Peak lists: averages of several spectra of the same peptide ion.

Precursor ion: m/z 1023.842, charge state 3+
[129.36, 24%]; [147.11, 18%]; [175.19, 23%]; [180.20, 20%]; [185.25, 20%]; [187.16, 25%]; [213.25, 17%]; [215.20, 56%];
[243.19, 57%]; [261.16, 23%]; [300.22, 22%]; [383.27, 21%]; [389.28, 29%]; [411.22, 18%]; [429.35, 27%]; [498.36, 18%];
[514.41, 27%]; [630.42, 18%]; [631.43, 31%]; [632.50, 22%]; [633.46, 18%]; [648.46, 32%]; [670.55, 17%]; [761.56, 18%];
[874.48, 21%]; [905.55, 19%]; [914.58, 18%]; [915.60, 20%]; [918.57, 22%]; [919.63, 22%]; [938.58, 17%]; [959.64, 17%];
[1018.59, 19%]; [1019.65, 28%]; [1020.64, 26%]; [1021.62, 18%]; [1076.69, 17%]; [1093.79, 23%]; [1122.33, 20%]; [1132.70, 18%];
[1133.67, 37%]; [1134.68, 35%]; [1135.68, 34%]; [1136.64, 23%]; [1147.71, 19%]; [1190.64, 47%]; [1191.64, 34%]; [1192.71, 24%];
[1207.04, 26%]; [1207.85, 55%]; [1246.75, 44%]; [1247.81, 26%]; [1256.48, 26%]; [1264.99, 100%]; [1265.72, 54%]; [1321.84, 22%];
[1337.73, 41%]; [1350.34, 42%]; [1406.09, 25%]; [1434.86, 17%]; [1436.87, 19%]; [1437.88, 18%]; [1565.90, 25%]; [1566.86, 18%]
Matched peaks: 175.19 (y1), 389.28 (y3), 648.46 (y6), 761.56 (y7), 1076.69 (y10), 1133.67 (y11), 1190.64 (y12), 1337.73 (y13), 1436.87 (y14), 1565.90 (y15), 1122.33 (y21++), 1207.04 (y23++), 1264.99 (y24++), 243.19 (b2), 429.35 (b4), 630.42 (y6-H2O), 631.43 (y6-NH3), 411.22 (b4-H2O), 215.20 (a2), 514.41 (a5), 1191.64 (y12 13C), 1437.88 (y14 13C), 1566.86 (y15 13C)
Call: LEEGIN(deam)GINVLDHVEVFGGSNNLSGDTLR [good, 85%] / LEEGINGIN(deam)VLDHVEVFGGSNNLSGDTLR [speculative, 10%]
The doubt is over which residue is modified.
Formula: C131H209N37O48 | Theoretical neutral mass: 3068.5051 Da | Explained intensity: 42% | Cleavages seen: 15 of 28 | Order not shown by the fragments: L1-E2, E3-G4, G7-I8, N9-V14, S20-N22, S24-D26, T27-L28

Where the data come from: Organism(s): Zea mays. Method used for fragmentation: HCD. Expect fragment mass errors of up to 0.5 m/z.